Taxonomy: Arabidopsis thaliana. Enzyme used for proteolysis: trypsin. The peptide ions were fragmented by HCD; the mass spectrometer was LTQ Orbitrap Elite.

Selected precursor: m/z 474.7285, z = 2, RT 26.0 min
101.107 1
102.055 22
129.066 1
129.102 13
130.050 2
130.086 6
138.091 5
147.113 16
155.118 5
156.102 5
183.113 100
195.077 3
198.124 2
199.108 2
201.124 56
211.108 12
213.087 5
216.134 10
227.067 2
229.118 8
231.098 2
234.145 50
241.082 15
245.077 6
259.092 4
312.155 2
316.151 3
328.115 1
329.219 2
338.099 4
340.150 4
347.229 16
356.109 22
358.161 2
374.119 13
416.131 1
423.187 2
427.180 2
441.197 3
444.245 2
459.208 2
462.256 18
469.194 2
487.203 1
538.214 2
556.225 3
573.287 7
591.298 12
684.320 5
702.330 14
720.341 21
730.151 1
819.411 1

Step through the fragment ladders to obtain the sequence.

With m/z 474.7285 and charge 2+, the precursor has a neutral mass of 947.442 Da.

In the y series, reading runs from the C-terminus and begins at water plus a proton (19.018):
y1 147.113: +128.095 = K
y2 234.145: +87.032 = S
y3 347.229: +113.084 = L/I
y4 462.256: +115.027 = D
y5 591.298: +129.042 = E
y6 720.341: +129.043 = E
y7 819.411: +99.070 = V
Subtract the last y ion from the whole peptide (MH+): 129.04 = E

b series, N-terminal residue first, counted from a proton (1.007):
b2 229.118: +228.111 = a gap that may be D + L/I, or E + V, or M + P (this step gives no order)
b3 358.161: +129.043 = E
b4 487.203: +129.042 = E

Matched peptide: EVEEDLSK. Calculated mass: 947.445 Da. These steps cannot tell L from I.

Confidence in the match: firm
What each peak is: 101.11 is imm K, 102.06 is a1+, 129.10 is y1-H2O+, 130.09 is y1-NH3+, 147.11 is y1+, 201.12 is a2+, 211.11 is b2-H2O+, 216.13 is y2-H2O+, 227.07 is int. ED-H2O, 229.12 is b2+, 231.10 is int. EE-CO, 234.15 is y2+, 241.08 is int. EE-H2O, 245.08 is int. ED, 259.09 is int. EE, 316.15 is int. DLS, 329.22 is y3-H2O+, 340.15 is b3-H2O+, 347.23 is y3+, 356.11 is int. EED-H2O, 358.16 is b3+, 374.12 is int. EED, 444.25 is y4-H2O+, 459.21 is a4+, 462.26 is y4+, 469.19 is b4-H2O+, 487.20 is b4+, 573.29 is y5-H2O+, 591.30 is y5+, 702.33 is y6-H2O+, 720.34 is y6+, 819.41 is y7+